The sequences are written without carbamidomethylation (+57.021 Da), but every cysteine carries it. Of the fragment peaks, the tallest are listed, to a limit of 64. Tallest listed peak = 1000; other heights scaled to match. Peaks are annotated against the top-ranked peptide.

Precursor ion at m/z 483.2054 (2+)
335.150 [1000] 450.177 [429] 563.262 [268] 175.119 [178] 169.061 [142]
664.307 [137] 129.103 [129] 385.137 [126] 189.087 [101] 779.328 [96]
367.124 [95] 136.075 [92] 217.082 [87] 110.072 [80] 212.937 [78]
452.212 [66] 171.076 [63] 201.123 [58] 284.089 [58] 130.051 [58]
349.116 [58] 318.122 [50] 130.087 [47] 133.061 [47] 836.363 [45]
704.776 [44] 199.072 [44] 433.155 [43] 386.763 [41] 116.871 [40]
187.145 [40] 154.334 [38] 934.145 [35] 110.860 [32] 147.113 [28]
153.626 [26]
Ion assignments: {"169.061": "b2-H2O", "175.119": "y1", "189.087": "int. DT-CO", "199.072": "int. DT-H2O", "217.082": "int. DT", "284.089": "b3-H2O", "318.122": "y2-NH3", "335.150": "y2", "385.137": "b4-H2O", "433.155": "y3-NH3", "450.177": "y3", "563.262": "y4", "664.307": "y5", "836.363": "y7"}
Call: EGDTLDCR
Posterior probability: 99%
Calculated monoisotopic mass: 964.3920 Da | Error: +4.4 ppm | Share of listed intensity explained: 68% | Bonds covered: 6 of 7 | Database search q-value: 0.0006 | Source protein: Uncharacterized lipoprotein YedD (yedD, P31063) | Protein positions: 61-68 | Neutral mass: 964.396 Da | Residues whose order the peaks leave open: G2-D3

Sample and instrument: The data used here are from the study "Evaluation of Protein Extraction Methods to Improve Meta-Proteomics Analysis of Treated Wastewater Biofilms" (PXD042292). Cleaved with trypsin. MS instrument: Q Exactive HF.